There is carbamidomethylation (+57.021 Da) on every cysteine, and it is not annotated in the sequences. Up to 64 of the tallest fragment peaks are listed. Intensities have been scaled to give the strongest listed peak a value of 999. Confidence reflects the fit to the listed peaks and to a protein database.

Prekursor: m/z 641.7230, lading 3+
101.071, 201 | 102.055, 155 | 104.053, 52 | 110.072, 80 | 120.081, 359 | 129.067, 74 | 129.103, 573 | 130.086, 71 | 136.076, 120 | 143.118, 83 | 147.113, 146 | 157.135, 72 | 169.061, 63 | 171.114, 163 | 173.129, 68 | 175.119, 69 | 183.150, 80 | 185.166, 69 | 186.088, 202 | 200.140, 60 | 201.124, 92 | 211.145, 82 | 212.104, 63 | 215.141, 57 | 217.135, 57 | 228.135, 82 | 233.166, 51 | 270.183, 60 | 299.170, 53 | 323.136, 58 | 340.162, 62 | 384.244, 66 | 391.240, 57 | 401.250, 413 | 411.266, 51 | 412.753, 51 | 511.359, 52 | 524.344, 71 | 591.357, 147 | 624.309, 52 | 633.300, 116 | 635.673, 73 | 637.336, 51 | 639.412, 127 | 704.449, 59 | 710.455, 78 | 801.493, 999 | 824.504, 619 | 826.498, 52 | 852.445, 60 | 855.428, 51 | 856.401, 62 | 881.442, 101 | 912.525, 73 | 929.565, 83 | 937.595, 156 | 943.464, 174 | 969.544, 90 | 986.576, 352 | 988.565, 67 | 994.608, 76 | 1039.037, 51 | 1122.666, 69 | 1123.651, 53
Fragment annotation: 147.113 is y1+ | 391.240 is y3+ | 591.357 is y5+ | 704.449 is y6+ | 801.493 is y7+ | 401.250 is y7++ | 929.565 is y8+ | 986.576 is y9+ | 511.359 is b5+ | 639.412 is b7+ | 710.455 is b8+ | 384.244 is b9++ | 824.504 is b10+ | 412.753 is b10++ | 937.595 is b11+ | 994.608 is b12+ | 1122.666 is b13+ | 129.103 is y1-H2O+ | 130.086 is y1-NH3+ | 912.525 is y8-NH3+ | 969.544 is y9-NH3+ | 211.145 is b2-NH3+ | 129.067 is internal-GA | 143.118 is internal-VA-CO | 171.114 is internal-VA | 173.129 is internal-LS-CO | 186.088 is internal-GQ | 201.124 is internal-LS | 228.135 is internal-GGI | 270.183 is internal-VAV | 299.170 is internal-IGQ | 524.344 is internal-PLSLL | 101.071 is imm. Q | 104.053 is imm. M
Peptide candidates:
1) KVAVLGAAGGIGQPLSLLMK 99%
Modifications: none
Chemical formula: C87H155N23O23S
Intensity explained: 69%
Backbone bonds with an ion: 12 of 19
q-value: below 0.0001
Order taken from the database: K1-L5, G6-A7, S16-L17, L18-M19

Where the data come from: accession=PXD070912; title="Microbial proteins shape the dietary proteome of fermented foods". Conditions of this sample: material: tempeh; extract: SDS lysate, S-Trap tryptic peptides. Cleavage enzyme: trypsin. The instrument was Orbitrap Exploris 480, and the fragmentation method was HCD.